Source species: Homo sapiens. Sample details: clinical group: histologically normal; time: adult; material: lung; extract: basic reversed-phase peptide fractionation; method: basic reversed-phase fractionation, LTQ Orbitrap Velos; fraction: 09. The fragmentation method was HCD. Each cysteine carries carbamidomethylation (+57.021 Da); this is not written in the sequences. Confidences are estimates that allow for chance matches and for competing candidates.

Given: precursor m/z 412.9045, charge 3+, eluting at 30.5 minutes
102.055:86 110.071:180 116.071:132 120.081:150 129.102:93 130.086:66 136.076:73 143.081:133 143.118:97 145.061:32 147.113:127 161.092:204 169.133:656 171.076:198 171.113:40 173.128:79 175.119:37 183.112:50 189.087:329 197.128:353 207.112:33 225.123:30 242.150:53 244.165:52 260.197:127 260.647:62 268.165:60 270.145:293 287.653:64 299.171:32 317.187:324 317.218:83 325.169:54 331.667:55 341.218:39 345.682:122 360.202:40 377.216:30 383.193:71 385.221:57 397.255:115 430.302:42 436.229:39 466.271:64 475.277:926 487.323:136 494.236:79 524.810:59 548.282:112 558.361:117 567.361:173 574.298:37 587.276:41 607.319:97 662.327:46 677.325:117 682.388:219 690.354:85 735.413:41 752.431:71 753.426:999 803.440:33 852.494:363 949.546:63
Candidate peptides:
#1 STVPVADGLHLK (99%)
Chemical formula: C55H93N15O17 | Calculated mass: 1235.6874 Da | Mass error: +3.5 ppm | Explained intensity: 71% | Cleavages seen: 9 of 11 | Protein match: N(G),N(G)-dimethylarginine dimethylaminohydrolase 1 (DDAH1, O94760) | Position in protein: 164-175 | Precursor neutral mass: 1235.692 Da
What each peak is: 147.113 = y(1) | 260.197 = y(2) | 397.255 = y(3) | 567.361 = y(5) | 682.388 = y(6) | 753.426 = y(7) | 377.216 = y(7)^2 | 852.494 = y(8) | 949.546 = y(9) | 475.277 = y(9)^2 | 317.187 = y(9)^3 | 524.810 = y(10)^2 | 189.087 = b(2) | 129.102 = y(1)-H2O | 130.086 = y(1)-NH3 | 735.413 = y(7)-H2O | 171.076 = b(2)-H2O | 270.145 = b(3)-H2O | 466.271 = b(5)-H2O | 161.092 = a(2) | 143.118 = int. VA-CO | 169.133 = int. VP-CO | 171.113 = int. VA | 197.128 = int. VP | 268.165 = int. PVA | 383.193 = int. PVAD | 110.071 = H immonium